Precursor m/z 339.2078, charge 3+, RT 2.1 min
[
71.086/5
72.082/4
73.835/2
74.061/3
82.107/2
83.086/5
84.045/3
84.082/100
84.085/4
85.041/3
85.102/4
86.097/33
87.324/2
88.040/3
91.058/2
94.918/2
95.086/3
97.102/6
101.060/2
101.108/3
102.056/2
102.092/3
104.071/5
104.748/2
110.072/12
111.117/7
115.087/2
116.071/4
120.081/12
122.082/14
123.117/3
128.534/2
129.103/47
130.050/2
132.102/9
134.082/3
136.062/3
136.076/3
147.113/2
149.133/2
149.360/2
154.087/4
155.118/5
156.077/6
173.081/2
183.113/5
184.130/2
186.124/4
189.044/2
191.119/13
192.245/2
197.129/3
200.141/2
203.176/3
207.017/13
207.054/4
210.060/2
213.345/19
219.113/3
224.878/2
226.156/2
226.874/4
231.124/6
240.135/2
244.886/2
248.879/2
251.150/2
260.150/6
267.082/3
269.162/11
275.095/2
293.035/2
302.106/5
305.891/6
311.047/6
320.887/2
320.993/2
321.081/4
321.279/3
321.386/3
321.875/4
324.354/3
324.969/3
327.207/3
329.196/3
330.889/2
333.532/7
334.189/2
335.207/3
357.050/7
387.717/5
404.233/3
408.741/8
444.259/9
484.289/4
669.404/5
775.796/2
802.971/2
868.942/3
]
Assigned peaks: 132.102 -> y1 | 269.162 -> y2 | 484.289 -> y4 | 669.404 -> y6 | 335.207 -> y6++ | 408.741 -> y7++ | 444.259 -> y8++ | 200.141 -> b2 | 404.233 -> b4 | 251.150 -> y2-H2O | 183.113 -> b2-NH3 | 329.196 -> b3-H2O | 101.108 -> a1 | 333.532 -> precursor-NH3+++ | 84.082 -> immonium K-NH3 | 86.097 -> immonium L/I | 110.072 -> immonium H | 120.081 -> immonium F
Putative peptide: KAFGKSKHL (99%)
PTMs: none; Chemical formula: C47H78N14O11; Mass error: +4.0 ppm; Explained intensity: 40%; Bond coverage: 7 of 8; Observed mass: 1014.602 Da

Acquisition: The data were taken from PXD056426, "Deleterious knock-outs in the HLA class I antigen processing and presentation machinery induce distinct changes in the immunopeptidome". This one is from Homo sapiens. Experimental condition: strain: HAP1; material: cultured cells; extract: HLA class I immunopeptides (W6/32 immunoprecipitation). No protease step here; the peptides were measured undigested. Acquisition details: instrument Q Exactive HF, fragmentation HCD.